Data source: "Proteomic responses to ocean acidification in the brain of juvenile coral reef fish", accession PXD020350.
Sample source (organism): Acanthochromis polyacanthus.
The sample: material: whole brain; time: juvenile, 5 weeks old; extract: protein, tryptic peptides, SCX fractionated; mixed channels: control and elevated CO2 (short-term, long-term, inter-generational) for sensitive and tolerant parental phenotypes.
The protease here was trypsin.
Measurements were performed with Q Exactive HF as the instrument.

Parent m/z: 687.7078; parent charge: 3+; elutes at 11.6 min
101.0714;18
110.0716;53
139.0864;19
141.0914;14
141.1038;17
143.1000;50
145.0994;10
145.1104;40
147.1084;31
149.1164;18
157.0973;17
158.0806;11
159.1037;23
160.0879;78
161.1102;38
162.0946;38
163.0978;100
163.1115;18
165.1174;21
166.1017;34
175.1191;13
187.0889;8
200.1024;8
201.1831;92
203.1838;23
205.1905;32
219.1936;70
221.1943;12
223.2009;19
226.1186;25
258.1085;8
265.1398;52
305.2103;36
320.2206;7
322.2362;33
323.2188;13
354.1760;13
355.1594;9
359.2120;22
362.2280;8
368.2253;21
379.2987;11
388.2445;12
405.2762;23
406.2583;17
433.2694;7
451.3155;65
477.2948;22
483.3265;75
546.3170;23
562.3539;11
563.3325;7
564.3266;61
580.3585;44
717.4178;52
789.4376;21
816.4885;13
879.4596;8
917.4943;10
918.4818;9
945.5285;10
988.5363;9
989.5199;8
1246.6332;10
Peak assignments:
101.0714: Q immonium
110.0716: H immonium
305.2103: intact tag
354.1760: internal PQQ
359.2120: y3(2+)
406.2583: b1
451.3155: y1
477.2948: b2
546.3170: b3-H2O
562.3539: y2-H2O
563.3325: y2-NH3
564.3266: b3
580.3585: y2
717.4178: y3
789.4376: b5
816.4885: y4
917.4943: b6
945.5285: y5
988.5363: b7
Call: (itraq8)-TASPQQAQEVHEK(itraq8) - very high, 99%
Modified residues: an iTRAQ 8-plex tag on the N-terminus and an iTRAQ 8-plex tag on K13
Molecular formula: C74[13C]14H145N25[15N]2O29
Error: -4.7 ppm
Backbone bonds with an ion: 11 of 12
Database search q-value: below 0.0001
Organism: Acanthochromis polyacanthus
Observed mass: 2060.102 Da
Stretches of unproven order: P4-Q5